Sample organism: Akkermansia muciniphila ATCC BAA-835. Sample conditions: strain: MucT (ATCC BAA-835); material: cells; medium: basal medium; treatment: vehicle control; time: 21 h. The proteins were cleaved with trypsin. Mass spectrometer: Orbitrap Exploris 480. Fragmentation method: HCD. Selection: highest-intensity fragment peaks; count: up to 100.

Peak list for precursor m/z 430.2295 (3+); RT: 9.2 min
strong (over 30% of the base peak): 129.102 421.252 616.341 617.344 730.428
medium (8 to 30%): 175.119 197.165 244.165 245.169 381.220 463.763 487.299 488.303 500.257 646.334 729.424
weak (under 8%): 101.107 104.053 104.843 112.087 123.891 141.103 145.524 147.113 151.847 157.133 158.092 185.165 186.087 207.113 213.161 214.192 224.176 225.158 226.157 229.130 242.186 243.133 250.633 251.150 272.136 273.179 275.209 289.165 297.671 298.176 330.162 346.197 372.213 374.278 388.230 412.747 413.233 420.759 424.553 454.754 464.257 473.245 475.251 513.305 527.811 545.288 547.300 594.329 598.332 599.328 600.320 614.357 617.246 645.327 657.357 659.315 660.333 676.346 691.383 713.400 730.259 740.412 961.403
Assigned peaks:
y1 +R	175.119
y3 +TH	413.233
y3^2+	207.113
y4 +S	500.257
y4^2+	250.633
b4	547.300
b5 +E	676.346
y1-NH3	158.092
b5-NH3	659.315
b5-NH3^2+	330.162
a1	101.107
parent-NH3^3+	424.553
imm R-NH3	112.087
Leading candidate: KRFDEISTHR, 0.90
Chemical formula: C55H89N19O17
Backbone bonds with an ion: 5 of 9
Protein: Rad50/SbcC-type AAA domain-containing protein (Amuc_0328, B2UMW2)
Position in protein: 395-404
Observed mass: 1287.667 Da
Residues whose order the peaks leave open: K1-D4, T8-H9